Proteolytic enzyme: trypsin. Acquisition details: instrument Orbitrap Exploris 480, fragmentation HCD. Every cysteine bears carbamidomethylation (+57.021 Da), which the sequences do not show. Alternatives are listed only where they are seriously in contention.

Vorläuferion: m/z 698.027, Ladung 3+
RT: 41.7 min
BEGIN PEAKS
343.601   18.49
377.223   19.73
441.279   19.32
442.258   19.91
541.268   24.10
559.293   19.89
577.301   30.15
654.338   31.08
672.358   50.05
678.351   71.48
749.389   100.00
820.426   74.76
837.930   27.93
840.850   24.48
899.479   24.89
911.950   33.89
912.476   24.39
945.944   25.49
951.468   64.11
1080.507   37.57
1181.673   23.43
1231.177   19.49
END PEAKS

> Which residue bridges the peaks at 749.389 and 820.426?
The match is alanine (A): gap 71.037, residue mass 71.037.

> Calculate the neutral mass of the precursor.
Taking the proton mass 1.00728 off the m/z and then multiplying by 3 gives 2091.059 Da.

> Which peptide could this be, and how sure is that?
1. ETVQTLLNLEMAATAEMVK (prob. 0.99)

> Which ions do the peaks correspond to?
749.39 -> y7; 820.43 -> y8; 678.35 -> y6; 951.47 -> y9; 672.36 -> b6; 1080.51 -> y10; 577.30 -> y5; 899.48 -> b8; 541.27 -> b5-H2O; 559.29 -> y5-H2O; 377.22 -> y3

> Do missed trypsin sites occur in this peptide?
It has none.

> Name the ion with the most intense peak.
Ion: y7. m/z: 749.389. Corresponds to the last 7 residues (ATAEMVK), charge 1+.